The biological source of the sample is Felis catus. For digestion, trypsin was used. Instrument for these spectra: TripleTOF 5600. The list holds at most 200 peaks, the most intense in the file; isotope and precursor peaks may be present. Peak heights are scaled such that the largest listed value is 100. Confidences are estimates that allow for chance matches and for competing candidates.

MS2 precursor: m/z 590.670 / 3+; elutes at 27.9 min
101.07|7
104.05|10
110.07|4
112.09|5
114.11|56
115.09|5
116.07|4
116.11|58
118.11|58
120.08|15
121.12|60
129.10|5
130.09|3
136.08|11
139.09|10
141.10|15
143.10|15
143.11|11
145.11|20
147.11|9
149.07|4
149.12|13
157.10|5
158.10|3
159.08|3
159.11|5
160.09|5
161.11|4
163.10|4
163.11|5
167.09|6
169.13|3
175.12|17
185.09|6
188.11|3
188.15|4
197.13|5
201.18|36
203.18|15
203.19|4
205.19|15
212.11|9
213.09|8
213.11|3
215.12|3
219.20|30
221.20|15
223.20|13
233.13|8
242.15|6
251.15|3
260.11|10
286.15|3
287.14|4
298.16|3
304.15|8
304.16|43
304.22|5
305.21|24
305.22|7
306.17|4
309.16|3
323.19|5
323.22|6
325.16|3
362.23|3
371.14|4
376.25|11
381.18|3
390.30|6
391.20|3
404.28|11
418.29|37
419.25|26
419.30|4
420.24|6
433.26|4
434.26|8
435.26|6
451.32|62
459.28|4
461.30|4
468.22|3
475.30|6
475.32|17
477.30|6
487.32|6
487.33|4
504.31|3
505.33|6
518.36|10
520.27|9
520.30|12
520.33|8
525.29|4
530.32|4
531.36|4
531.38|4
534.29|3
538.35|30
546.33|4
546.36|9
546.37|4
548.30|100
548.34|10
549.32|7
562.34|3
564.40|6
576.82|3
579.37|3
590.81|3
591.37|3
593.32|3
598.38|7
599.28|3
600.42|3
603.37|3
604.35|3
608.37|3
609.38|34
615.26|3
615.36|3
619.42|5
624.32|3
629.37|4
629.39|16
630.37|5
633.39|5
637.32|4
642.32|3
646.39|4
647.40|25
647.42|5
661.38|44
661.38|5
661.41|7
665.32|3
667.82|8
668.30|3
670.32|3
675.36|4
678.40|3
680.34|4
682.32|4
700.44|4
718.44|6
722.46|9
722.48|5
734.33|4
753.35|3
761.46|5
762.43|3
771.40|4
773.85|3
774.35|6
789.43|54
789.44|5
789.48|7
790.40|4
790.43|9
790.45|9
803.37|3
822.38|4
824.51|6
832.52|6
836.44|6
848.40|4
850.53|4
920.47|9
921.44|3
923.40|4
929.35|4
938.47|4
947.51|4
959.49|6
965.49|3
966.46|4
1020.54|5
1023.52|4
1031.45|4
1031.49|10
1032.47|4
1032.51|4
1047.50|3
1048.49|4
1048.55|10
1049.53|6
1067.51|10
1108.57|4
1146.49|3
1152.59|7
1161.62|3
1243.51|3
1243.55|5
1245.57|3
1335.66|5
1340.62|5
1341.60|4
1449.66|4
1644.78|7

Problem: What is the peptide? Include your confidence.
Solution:
1. (+304.21)-NELQMQLASK(+304.21) - 99%

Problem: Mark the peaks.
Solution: 104.05 Imm-M, 114.11 reporter ion, 116.11 reporter ion, 118.11 reporter ion, 305.21 cleaved tag, 419.25 b1, 451.32 y1, 520.30 a2, 520.33 y2-H2O, 538.35 y2, 548.30 b2, 591.37 y3-H2O, 609.38 y3, 633.39 a3, 661.38 b3, 722.48 y4, 789.44 b4, 832.52 y5-H2O, 850.53 y5, 920.47 b5, 1020.54 a6, 1048.55 b6, 1161.62 b7

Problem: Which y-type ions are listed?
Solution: y1, y2, y3, y4 and y5.

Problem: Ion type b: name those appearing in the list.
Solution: b1, b2, b3, b4, b5, b6 and b7.

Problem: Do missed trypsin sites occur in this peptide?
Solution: The peptide contains none.